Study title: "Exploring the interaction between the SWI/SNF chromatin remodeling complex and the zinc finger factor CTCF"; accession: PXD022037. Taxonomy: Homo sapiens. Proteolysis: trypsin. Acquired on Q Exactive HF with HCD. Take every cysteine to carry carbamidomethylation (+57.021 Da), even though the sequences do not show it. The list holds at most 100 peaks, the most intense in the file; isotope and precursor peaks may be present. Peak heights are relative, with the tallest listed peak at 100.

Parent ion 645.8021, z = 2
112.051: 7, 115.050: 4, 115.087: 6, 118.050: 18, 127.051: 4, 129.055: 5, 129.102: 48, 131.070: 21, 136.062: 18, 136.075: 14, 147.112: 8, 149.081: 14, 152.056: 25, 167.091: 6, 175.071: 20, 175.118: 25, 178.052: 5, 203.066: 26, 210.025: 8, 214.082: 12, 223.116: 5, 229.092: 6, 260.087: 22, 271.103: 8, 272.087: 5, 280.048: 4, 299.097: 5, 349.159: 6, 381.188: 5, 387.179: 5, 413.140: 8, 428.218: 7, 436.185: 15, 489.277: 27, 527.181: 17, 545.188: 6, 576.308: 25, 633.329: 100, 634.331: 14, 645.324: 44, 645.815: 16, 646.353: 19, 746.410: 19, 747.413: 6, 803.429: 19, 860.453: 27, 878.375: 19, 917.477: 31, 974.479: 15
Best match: unidentified
Measured neutral mass: 1289.590 Da